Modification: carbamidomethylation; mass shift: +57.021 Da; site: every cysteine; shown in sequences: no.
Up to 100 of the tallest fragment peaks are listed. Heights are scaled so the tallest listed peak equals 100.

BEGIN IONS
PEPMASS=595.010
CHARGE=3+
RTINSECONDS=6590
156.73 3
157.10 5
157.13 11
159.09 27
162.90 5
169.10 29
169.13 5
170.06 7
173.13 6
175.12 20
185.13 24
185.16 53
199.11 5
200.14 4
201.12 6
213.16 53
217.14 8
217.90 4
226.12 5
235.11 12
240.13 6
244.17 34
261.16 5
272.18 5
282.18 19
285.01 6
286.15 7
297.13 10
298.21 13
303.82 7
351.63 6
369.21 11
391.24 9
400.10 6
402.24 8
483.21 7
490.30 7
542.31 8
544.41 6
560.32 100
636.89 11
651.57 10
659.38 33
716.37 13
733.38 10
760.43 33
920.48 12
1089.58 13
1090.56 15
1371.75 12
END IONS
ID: VLLPALSPTMTVGTVQR
Reliability: highly likely, 90%
Modified residues: none
Bonds covered: 7 of 16
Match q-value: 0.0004
Ions assigned: 175.12 y1; 402.24 y3; 560.32 y5; 659.38 y6; 760.43 y7; 1089.58 y10; 213.16 b2; 286.15 y2-NH3; 542.31 y5-H2O; 185.16 a2; 157.10 int(VG); 157.13 int(AL-CO); 169.10 int(PA); 173.13 int(LS-CO); 185.13 int(AL); 199.11 int(PT); 201.12 int(LS); 282.18 int(LPA); 369.21 int(PALS)

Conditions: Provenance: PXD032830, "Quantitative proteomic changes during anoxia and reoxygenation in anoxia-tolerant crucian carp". The study asks how the proteome of the anoxia-tolerant crucian carp responds to anoxia and reoxygenation. Brain, heart and liver from fish kept in normoxia, five days of anoxia, or five days of anoxia plus one day of reoxygenation (six fish per group) were analysed by label-free proteomics. Conditions of this sample: organism: Carassius carassius. For digestion, trypsin was used. Measured on Q Exactive.